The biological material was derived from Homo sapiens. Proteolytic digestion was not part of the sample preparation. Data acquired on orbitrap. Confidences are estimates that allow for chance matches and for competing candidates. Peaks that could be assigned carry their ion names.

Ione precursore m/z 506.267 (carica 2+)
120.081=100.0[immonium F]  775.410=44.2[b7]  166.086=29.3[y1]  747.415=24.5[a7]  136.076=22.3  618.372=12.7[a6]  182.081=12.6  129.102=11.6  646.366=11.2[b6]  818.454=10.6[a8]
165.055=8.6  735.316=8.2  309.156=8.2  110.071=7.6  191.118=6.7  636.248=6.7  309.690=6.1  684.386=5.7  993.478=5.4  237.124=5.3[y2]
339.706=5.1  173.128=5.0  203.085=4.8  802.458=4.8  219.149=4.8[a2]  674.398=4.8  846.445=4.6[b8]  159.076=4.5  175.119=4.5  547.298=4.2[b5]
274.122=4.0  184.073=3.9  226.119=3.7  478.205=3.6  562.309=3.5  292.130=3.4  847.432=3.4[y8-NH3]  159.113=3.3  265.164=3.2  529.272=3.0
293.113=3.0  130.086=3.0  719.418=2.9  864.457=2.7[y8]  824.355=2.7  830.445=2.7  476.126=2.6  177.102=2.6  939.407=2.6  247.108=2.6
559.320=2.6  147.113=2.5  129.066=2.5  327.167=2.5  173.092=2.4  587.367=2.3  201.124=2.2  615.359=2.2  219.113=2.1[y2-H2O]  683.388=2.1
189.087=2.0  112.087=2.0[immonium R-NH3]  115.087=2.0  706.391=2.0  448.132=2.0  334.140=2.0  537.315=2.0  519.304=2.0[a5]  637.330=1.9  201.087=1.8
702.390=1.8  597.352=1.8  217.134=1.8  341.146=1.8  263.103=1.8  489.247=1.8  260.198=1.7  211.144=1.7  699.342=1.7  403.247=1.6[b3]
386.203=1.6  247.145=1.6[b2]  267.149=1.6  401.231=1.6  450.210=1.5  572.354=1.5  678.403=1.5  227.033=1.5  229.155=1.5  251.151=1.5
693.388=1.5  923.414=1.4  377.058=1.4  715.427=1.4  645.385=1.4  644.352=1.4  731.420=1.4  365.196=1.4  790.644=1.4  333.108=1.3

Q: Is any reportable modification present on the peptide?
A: No, none.

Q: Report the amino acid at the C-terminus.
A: Phenylalanine, i.e. F.

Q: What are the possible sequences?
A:
- FVRSGVEAF, 99%